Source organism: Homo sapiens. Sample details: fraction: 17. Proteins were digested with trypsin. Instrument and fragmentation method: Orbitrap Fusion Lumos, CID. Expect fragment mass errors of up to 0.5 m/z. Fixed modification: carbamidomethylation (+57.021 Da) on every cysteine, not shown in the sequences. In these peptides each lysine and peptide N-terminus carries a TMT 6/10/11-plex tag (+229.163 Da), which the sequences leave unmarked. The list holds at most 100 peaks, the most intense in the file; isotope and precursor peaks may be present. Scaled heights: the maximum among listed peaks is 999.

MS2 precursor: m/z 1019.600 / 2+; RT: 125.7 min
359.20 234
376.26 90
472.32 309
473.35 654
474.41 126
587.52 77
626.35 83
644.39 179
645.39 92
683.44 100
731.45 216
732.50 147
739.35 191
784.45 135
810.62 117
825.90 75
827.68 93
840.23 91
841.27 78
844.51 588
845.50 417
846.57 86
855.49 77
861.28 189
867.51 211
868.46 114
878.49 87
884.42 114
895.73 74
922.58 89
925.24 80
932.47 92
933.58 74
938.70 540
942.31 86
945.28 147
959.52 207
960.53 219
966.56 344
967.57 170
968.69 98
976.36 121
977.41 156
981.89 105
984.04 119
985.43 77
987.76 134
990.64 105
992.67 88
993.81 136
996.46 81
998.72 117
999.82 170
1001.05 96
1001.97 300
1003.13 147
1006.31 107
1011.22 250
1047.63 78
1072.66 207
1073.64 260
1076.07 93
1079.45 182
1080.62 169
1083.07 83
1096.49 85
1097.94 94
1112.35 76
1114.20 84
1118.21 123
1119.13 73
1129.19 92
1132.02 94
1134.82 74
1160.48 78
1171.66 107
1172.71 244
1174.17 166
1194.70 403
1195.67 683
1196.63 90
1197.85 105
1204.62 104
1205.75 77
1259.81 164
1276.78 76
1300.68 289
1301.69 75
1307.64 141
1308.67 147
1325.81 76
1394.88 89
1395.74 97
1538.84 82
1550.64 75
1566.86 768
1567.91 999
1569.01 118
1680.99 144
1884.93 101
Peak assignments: 359.20 = b1 | 376.26 = y1 | 472.32 = b2 | 473.35 = y2 | 474.41 = y2 isotope | 587.52 = y3 | 626.35 = b4 | 644.39 = y4 | 645.39 = y4 isotope | 731.45 = y5 | 739.35 = b5 | 844.51 = y6 | 867.51 = b6 | 868.46 = b6 isotope | 959.52 = y7 | 966.56 = b7 | 967.57 = b7 isotope | 1072.66 = y8 | 1171.66 = y9 | 1194.70 = b9 | 1307.64 = b10 | 1394.88 = b11 | 1566.86 = y13
What it could be:
1. ELPGLQVLDLSGNPK: high, 99%
Mods: only the fixed ones | Theoretical neutral mass: 2037.1876 Da | Share of listed intensity explained: 33% | Bonds covered: 13 of 14 | From protein: Tsukushi (TSKU, Q8WUA8) | Taxon: Homo sapiens | Neutral mass: 2037.185 Da | Order taken from the database: P3-G4